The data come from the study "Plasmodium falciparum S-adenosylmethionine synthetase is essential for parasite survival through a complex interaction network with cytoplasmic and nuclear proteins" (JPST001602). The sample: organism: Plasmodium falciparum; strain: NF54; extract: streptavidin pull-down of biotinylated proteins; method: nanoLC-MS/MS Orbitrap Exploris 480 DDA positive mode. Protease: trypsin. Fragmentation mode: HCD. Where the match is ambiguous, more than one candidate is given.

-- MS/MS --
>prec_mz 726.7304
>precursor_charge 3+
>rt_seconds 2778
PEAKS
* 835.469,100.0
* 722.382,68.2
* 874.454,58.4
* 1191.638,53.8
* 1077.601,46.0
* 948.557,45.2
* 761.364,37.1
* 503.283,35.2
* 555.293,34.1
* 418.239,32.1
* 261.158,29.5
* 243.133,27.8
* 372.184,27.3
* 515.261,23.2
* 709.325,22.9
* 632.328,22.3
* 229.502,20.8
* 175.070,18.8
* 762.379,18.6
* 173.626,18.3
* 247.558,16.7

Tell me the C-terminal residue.
Lysine, symbol K.

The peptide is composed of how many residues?
Residue count: 18.

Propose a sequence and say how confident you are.
LRPEPEIIENILEELENK 99%

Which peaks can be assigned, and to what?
[(835.469, "b7"), (722.382, "b6"), (874.454, "y7"), (1191.638, "b10"), (1077.601, "b9"), (948.557, "b8"), (761.364, "y6"), (503.283, "y4"), (418.239, "b7++"), (261.158, "y2"), (243.133, "int. EI"), (372.184, "y3-H2O"), (632.328, "y5")]

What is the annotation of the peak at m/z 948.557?
m/z 948.557, ion b8, the first 8 residues (LRPEPEII), charge 1+.

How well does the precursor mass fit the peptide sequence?
The m/z should be 726.7266 in theory, so the error is +5.2 ppm.